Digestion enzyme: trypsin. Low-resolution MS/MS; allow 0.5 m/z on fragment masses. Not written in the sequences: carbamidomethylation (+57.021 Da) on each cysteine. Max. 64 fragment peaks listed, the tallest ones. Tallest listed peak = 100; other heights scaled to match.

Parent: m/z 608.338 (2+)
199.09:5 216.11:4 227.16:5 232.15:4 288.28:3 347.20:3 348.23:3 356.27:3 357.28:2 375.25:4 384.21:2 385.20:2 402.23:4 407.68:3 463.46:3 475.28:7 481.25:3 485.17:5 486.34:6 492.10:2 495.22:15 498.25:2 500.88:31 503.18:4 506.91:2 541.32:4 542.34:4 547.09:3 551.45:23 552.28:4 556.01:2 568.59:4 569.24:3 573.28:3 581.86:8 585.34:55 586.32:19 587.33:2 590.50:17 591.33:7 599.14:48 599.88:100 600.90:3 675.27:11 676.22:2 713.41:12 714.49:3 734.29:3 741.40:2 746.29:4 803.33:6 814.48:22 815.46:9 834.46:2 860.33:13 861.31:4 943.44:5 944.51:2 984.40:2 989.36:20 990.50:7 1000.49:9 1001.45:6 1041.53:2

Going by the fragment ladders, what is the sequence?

For precursor m/z 608.338 and charge 2+: neutral mass 1214.661 Da.

y-ion ladder, read starting at the C-terminus, from H2O plus a proton (19.018):
y2 288.28: +269.26 = possibly L/I + R (order not shown)
y3 375.25: +86.97 = S
y5 585.34: +210.09 = possibly L/I + P (order not shown)
y6 713.41: +128.07 = K/Q
y7 814.48: +101.07 = T
y8 943.44: +128.96 = E
y9 1000.49: +57.05 = G
From the last y ion to the whole peptide (MH+): 215.18 = possibly K/Q + S, or N + T (order not shown)

b series | from N-terminus | start H+ (1.007):
b2 216.11: +215.10 = possibly K/Q + S, or N + T (order not shown)
b? 402.23: +186.12 = possibly W, or A + D, or E + G, or S + V (order not shown)
b? 503.18: +100.95 = T
b? 1041.53: +538.35 = a gap, left open
MH+ minus water minus the last b ion: 156.13 = R

Joining the ladders at b 1041.53 and y 288.28: 113.13 = L/I

The steps fix <215.10>GET(K/Q)<210.09>SLR, where a mass stands for residues that they leave open. L = Leu or Ile.

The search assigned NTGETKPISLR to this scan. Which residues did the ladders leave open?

The gap of 215.10 is NT, calculated 215.091.
The gap of 210.09 is PI, calculated 210.137.
Peptide mass: 1214.662 Da (calculated).

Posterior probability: 99%
Annotation:
b2-NH3 199.09
b2 216.11
y2 288.28
y3 375.25
b4-H2O 384.21
b4 402.23
y7^2+ 407.68
b5-H2O 485.17
y9^2+ 500.88
b5 503.18
y10^2+ 551.45
y5 585.34
y5 isotope 586.32
prec-H2O^2+ 599.14
y6 713.41
y6 isotope 714.49
y7 814.48
y7 isotope 815.46
y8 943.44
y8 isotope 944.51
y9 1000.49
y9 isotope 1001.45
b10 1041.53